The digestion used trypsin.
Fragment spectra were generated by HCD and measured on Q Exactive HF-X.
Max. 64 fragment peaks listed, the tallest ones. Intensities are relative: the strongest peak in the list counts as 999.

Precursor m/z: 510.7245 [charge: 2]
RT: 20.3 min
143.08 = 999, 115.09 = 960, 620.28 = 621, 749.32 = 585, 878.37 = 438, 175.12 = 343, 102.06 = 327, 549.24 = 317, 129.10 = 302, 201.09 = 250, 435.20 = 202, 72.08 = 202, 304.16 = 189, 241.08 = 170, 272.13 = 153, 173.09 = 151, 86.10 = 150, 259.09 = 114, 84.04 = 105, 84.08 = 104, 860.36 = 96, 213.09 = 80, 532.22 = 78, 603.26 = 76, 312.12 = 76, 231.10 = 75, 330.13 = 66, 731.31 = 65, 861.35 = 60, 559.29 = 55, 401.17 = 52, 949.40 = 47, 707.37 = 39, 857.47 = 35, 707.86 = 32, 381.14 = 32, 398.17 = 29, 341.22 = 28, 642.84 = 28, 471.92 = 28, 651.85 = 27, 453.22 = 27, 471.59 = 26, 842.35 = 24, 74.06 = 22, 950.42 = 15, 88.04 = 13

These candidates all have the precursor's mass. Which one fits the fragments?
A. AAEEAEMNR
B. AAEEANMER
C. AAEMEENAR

Option B. Per candidate, the matched b and y ions number 9 for A, 11 for B and 7 for C.

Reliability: confident, 99%
Fragment ions: 84.04 -> immonium E-H2O; 102.06 -> immonium E; 115.09 -> a2+; 143.08 -> b2+; 173.09 -> internal AE-CO; 175.12 -> y1+; 201.09 -> internal AE; 231.10 -> internal EE-CO; 241.08 -> internal EE-H2O; 259.09 -> internal EE; 272.13 -> b3+; 304.16 -> y2+; 312.12 -> internal AEE-H2O; 330.13 -> internal AEE; 401.17 -> b4+; 435.20 -> y3+; 532.22 -> y4-NH3+; 549.24 -> y4+; 603.26 -> y5-NH3+; 620.28 -> y5+; 731.31 -> y6-H2O+; 749.32 -> y6+; 860.36 -> y7-H2O+; 878.37 -> y7+; 949.40 -> y8+